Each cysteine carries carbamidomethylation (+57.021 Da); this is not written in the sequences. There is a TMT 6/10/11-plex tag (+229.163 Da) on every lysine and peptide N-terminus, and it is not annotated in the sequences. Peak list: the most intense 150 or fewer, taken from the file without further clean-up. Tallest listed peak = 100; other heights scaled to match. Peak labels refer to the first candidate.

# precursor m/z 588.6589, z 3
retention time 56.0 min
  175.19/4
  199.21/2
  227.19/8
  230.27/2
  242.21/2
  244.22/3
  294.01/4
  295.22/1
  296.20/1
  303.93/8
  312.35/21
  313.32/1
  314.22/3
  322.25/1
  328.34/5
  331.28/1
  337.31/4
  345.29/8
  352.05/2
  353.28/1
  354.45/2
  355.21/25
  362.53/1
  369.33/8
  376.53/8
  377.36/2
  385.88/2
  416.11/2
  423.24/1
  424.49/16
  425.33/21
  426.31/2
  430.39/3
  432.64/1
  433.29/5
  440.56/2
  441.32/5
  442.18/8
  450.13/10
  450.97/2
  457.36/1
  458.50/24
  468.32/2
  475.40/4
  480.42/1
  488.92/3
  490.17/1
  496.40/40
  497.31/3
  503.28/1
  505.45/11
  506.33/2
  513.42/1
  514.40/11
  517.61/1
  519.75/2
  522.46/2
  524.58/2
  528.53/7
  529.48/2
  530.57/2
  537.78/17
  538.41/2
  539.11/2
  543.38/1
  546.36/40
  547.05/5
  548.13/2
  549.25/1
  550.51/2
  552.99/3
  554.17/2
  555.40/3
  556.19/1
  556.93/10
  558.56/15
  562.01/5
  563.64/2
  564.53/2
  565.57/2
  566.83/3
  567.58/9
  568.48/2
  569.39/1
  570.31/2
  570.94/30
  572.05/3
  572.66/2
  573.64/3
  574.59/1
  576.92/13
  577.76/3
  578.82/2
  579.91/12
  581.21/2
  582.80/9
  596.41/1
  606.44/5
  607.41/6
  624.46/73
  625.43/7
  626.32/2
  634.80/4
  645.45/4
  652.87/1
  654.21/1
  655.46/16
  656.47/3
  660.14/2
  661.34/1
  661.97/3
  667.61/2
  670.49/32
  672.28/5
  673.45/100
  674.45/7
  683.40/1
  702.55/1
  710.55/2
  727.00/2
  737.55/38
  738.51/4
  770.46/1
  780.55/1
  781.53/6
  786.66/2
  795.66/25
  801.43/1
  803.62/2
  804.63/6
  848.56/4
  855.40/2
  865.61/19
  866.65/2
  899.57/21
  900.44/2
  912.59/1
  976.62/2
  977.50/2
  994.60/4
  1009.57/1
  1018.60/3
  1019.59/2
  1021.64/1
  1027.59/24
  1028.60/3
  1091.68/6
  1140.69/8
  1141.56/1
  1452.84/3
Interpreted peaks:
  175.19 y1
  312.35 y2
  345.29 b1
  369.33 y6++
  425.33 y3
  426.31 y3 M+1
  430.39 a2
  433.29 y7++
  450.13 b6++
  458.50 b2
  496.40 y4
  497.31 y4 M+1
  505.45 b7-H2O++
  514.40 b7++
  546.36 y9++
  558.56 a3
  570.94 b8++
  582.80 prec-H2O+++
  606.44 y5-H2O
  607.41 y5-NH3
  624.46 y5
  625.43 y5 M+1
  655.46 b4-H2O
  670.49 b10++
  673.45 b4
  674.45 b4 M+1
  710.55 y12++
  737.55 y6
  738.51 y6 M+1
  795.66 b12++
  848.56 y7-NH3
  865.61 y7
  866.65 y7 M+1
  899.57 b6
  900.44 b6 M+1
  994.60 y8
  1027.59 b7
  1028.60 b7 M+1
  1091.68 y9
  1140.69 b8
  1141.56 b8 M+1
  1452.84 b11
Call: DIQSPEQIQALHR, 99%
Elemental formula: C73[13C]4H127N22[15N]O24
Backbone bonds with an ion: 11 of 12
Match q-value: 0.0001
From protein: Transcription regulator protein BACH2 (BACH2, Q9BYV9)
Position in protein: 716-728
Measured neutral mass: 1762.955 Da
Stretches of unproven order: Q3-S4

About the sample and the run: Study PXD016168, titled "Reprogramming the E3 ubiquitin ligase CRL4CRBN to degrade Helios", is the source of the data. Sample species: Homo sapiens. The sample: run type: fraction series; strain: Jurkat; material: cells; health: T-cell acute lymphoblastic leukemia cell line; time: 4 hours; tmt channels: vehicle (DMSO) x3, ALV1 1 µM, ALV2 1 µM; fraction: 19. The protease used was trypsin. The peptide ions were fragmented by CID; the mass spectrometer was Orbitrap Fusion Lumos. The fragment scans are low resolution (about ±0.5 m/z).